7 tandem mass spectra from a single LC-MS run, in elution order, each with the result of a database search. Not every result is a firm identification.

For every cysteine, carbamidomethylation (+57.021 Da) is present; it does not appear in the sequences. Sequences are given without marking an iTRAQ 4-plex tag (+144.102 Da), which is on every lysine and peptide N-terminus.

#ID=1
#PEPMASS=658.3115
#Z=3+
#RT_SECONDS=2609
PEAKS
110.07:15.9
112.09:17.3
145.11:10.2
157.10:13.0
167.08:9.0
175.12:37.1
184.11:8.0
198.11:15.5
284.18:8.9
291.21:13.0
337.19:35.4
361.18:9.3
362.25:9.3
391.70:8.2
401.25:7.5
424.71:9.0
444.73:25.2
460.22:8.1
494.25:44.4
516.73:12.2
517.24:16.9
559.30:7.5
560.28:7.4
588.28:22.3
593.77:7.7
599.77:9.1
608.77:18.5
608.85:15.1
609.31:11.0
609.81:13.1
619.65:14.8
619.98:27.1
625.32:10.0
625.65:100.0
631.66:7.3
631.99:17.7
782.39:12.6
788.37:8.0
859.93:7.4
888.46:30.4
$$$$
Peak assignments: 175.12 (y1 +R); 337.19 (y6^2+); 888.46 (b6); 444.73 (b6^2+); 559.30 (y5-17); 494.25 (y10-98^2+); 625.65 (prec-98^3+); 112.09 (immonium R-17); 145.11 (tag ion)
Putative IDs:
  RLETEDTSGS[Phospho]PSRASR, probability 0.45
  RLETEDTS[Phospho]GSPSRASR, probability 0.05
  RLETEDT[Phospho]SGSPSRASR, probability 0.05

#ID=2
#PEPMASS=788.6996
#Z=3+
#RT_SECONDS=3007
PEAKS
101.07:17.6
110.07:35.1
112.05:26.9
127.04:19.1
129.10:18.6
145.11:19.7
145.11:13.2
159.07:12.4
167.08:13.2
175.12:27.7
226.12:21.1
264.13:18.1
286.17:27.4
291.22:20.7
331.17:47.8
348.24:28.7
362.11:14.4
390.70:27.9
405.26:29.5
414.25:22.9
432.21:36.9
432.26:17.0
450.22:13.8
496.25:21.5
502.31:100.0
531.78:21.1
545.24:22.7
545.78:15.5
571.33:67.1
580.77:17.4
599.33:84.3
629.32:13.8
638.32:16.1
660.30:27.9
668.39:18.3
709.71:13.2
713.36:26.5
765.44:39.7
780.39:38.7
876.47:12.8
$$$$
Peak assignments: 291.22 (y1 +K); 348.24 (y2 +G); 405.26 (y3 +G); 502.31 (y4 +P); 432.21 (y7^2+ +PPS[Phospho]); 496.25 (y8^2+ +Q); 638.32 (y11^2+ +VAN); 331.17 (b2 +AD); 545.24 (b8^2+); 571.33 (y5-98); 286.17 (y5-98^2+); 668.39 (y6-98); 765.44 (y7-98); 629.32 (y11-18^2+); 450.22 (b3-18); 780.39 (b6-98); 390.70 (b6-98^2+); 545.78 (b9-98^2+); 226.12 (int(QP)); 362.11 (int(PPS[Phospho])); 101.07 (immonium Q); 110.07 (immonium H); 145.11 (tag ion)
Putative IDs:
  ADHRSS[Phospho]PNVANQPPS[Phospho]PGGK, probability 0.85
  ADHRS[Phospho]SPNVANQPPS[Phospho]PGGK, probability 0.10

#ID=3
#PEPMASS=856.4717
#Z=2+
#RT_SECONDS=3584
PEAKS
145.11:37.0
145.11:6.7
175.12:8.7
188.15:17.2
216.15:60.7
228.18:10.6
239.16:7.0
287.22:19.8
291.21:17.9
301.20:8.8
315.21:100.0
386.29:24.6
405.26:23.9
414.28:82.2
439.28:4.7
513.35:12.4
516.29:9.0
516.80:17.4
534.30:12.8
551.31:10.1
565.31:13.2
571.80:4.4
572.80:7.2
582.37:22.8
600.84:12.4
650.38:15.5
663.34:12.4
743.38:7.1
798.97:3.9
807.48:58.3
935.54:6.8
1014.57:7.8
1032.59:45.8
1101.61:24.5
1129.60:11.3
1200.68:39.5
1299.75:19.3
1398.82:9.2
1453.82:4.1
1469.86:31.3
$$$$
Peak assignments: 291.21 (y1 +K); 405.26 (y2 +N); 534.30 (y3 +E); 663.34 (y4 +E); 935.54 (y5 +K); 1032.59 (y6 +P); 516.80 (y6^2+); 216.15 (b1 +A); 315.21 (b2 +V); 414.28 (b3 +V); 513.35 (b4 +V); 516.29 (y3-18); 1014.57 (y6-18); 1101.61 (y7-98); 551.31 (y7-98^2+); 1200.68 (y8-98); 600.84 (y8-98^2+); 1299.75 (y9-98); 650.38 (y9-98^2+); 1398.82 (y10-98); 582.37 (b5-98); 188.15 (a1); 287.22 (a2); 386.29 (a3); 807.48 (prec-98^2+); 145.11 (tag ion)
Putative IDs:
  AVVVS[Phospho]PKEENK, probability 0.99

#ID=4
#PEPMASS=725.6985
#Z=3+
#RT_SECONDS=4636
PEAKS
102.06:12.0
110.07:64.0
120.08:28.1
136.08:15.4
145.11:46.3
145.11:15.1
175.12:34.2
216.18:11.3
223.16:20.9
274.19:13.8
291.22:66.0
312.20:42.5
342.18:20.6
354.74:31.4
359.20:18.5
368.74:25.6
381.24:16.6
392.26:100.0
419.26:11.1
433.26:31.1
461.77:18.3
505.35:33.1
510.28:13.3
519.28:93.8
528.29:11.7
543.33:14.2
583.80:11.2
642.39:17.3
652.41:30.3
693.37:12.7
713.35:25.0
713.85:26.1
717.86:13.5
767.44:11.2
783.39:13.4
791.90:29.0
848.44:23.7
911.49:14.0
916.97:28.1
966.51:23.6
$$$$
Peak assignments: 291.22 (y1 +K); 392.26 (y2 +T); 505.35 (y3 +I); 652.41 (y4 +F); 767.44 (y5 +D); 911.49 (y7 +GS); 274.19 (y1-17); 312.20 (b3-98^2+); 368.74 (b4-98^2+); 433.26 (b5-98^2+); 461.77 (b6-98^2+); 519.28 (b7-98^2+); 583.80 (b8-98^2+); 713.35 (b11-98^2+); 693.37 (a3); 102.06 (immonium E); 110.07 (immonium H); 120.08 (immonium F); 145.11 (tag ion); 713.85 (b11-98^2+ isotope)
Putative IDs:
  KHS[Phospho]LEGDEGSDFITK, probability 0.99

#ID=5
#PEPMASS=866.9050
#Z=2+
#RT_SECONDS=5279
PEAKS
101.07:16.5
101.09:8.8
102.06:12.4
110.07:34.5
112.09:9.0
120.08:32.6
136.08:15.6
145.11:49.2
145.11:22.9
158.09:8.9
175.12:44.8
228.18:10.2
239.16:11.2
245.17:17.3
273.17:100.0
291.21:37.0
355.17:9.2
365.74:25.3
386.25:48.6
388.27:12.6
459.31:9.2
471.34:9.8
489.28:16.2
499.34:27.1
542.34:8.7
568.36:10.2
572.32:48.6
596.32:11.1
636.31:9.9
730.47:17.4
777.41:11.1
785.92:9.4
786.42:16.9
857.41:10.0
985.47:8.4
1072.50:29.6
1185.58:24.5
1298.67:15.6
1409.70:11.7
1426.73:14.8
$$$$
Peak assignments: 175.12 (y1 +R); 636.31 (y5); 273.17 (b1 +Q); 386.25 (b2 +I); 499.34 (b3 +L); 158.09 (y1-17); 572.32 (y5-64); 568.36 (b4-98); 245.17 (a1); 471.34 (a3); 101.07 (immonium Q); 112.09 (immonium R-17); 145.11 (tag ion)
Putative IDs:
  QILS[Phospho]QSTDSLNM[Oxidation]R, probability 0.70
  QILSQS[Phospho]TDSLNM[Oxidation]R, probability 0.20
  QILSQST[Phospho]DSLNM[Oxidation]R, probability 0.05

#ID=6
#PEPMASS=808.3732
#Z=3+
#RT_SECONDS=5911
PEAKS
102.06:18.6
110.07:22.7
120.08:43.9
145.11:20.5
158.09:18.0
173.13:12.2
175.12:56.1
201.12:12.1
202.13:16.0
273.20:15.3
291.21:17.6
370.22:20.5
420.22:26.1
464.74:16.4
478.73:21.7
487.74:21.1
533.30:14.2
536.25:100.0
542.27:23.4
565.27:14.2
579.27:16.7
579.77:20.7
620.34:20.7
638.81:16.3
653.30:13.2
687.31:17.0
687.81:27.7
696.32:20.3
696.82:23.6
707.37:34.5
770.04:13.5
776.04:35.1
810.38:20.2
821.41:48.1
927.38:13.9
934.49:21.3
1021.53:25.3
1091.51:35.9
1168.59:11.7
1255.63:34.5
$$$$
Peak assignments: 175.12 (y1 +R); 420.22 (y4 +SSA); 533.30 (y5 +I); 620.34 (y6 +S); 707.37 (y7 +S); 821.41 (y8 +N); 934.49 (y9 +L); 1021.53 (y10 +S); 1168.59 (y11 +F); 1255.63 (y12 +S); 202.13 (b1 +G); 158.09 (y1-17); 370.22 (b3-98); 542.27 (b5-98); 478.73 (b8-98^2+); 579.27 (b10-98^2+); 696.32 (b12-98^2+); 273.20 (a2); 173.13 (int(SL-28)); 201.12 (int(SL)); 102.06 (immonium E); 120.08 (immonium F); 145.11 (tag ion); 579.77 (b10-98^2+ isotope); 696.82 (b12-98^2+ isotope)
Putative IDs:
  GVS[Phospho]GDREENSFSLNSSISSAR, probability 0.99

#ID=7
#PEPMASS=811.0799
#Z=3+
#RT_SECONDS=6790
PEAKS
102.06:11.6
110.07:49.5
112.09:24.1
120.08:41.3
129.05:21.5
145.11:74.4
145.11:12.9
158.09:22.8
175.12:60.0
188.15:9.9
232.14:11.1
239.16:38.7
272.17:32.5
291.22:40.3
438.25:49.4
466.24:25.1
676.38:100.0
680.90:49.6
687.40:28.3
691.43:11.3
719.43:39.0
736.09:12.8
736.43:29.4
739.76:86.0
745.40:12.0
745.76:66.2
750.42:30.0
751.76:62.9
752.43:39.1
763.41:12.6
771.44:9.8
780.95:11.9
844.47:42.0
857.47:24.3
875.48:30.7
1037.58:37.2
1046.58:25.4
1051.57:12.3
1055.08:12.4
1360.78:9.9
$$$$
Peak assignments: 175.12 (y1 +R); 232.14 (y2 +G); 466.24 (y4 +SF); 676.38 (y6 +PL); 719.43 (b5); 745.40 (b10^2+); 158.09 (y1-17); 844.47 (y8-98); 1360.78 (y11-98); 680.90 (y11-98^2+); 875.48 (b7-98); 438.25 (b7-98^2+); 188.15 (a1); 691.43 (a5); 112.09 (immonium R-17); 120.08 (immonium F); 145.11 (tag ion)
Putative IDs:
  ASSGKSS[Phospho]PFKVS[Phospho]PLSFGR, probability 0.85

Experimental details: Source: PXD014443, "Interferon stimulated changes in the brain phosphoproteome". The sample material stems from Mus musculus. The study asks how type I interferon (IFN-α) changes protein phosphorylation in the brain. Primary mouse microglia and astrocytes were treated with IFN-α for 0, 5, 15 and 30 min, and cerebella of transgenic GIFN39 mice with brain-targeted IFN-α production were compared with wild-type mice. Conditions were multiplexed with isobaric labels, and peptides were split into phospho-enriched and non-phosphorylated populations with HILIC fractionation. Recorded for this sample: material: primary astrocytes; extract: singly phosphorylated peptides; fraction: 2. Proteolytic enzyme: trypsin. Recorded on Q Exactive.